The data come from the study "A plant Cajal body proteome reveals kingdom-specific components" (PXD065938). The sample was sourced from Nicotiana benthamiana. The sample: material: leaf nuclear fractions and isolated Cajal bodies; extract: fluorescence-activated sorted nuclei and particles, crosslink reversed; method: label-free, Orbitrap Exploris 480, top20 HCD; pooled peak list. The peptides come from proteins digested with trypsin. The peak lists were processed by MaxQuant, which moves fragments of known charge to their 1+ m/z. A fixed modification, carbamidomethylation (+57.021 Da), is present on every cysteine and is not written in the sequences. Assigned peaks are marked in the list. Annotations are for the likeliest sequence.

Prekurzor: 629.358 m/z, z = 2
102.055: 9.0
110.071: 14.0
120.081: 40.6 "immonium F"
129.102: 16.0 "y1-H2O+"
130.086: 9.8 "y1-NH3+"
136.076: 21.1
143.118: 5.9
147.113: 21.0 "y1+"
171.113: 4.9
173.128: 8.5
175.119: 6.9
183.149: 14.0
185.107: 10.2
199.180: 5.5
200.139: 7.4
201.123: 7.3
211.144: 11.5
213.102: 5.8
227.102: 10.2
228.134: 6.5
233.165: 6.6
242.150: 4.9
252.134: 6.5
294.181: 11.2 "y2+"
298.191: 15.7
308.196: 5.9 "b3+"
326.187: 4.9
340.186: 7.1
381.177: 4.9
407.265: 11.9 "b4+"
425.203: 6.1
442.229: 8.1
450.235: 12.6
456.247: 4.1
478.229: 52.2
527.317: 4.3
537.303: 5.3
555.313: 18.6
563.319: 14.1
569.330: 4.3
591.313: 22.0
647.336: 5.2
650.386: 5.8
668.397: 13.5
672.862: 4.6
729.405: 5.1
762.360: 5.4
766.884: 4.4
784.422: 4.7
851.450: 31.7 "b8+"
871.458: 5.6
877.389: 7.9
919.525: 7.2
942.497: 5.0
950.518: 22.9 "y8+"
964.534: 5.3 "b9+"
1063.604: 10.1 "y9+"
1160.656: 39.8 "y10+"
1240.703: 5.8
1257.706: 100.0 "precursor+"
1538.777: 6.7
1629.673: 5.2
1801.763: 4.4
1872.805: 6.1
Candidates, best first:
1. PPIVTLDDLFK (99%)
Modifications: none
Calculated mass: 1256.7016 Da
Share of listed intensity explained: 42%
Bond coverage: 7 of 10
Measured neutral mass: 1256.701 Da